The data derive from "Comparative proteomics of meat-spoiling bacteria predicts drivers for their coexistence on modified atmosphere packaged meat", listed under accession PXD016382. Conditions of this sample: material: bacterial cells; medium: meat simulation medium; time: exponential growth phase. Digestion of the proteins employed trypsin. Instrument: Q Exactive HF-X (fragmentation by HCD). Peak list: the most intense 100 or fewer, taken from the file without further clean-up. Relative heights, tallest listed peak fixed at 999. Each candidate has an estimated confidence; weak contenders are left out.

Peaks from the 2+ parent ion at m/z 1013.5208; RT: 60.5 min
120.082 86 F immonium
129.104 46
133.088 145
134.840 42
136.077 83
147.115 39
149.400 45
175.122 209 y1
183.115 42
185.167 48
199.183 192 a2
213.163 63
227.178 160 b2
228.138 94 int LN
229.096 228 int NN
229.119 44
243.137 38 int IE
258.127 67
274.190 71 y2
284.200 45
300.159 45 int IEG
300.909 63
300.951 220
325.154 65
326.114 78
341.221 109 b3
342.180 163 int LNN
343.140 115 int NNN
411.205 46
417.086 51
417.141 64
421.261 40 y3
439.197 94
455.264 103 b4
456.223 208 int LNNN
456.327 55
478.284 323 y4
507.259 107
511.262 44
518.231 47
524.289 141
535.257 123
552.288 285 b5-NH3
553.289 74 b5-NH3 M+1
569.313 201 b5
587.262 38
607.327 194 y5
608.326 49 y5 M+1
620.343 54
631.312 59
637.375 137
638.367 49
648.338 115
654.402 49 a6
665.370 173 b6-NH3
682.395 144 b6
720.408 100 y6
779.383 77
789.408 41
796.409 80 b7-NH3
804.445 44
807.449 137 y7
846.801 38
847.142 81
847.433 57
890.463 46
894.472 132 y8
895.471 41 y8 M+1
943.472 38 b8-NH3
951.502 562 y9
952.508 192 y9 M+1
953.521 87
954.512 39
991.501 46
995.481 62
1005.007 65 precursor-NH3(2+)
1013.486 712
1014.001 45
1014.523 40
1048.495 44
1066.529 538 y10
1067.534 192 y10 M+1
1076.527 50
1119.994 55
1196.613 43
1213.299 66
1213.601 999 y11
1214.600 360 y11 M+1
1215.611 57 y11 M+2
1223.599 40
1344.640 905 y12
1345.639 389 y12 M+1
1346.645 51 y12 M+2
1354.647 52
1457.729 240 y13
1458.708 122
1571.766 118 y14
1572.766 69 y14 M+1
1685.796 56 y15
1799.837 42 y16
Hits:
- LLNNNLMFDGSSIEGFVR | 0.99
Cleavages seen: 16 of 17
Neutral mass: 2025.027 Da
Order not fixed by the main ion series: none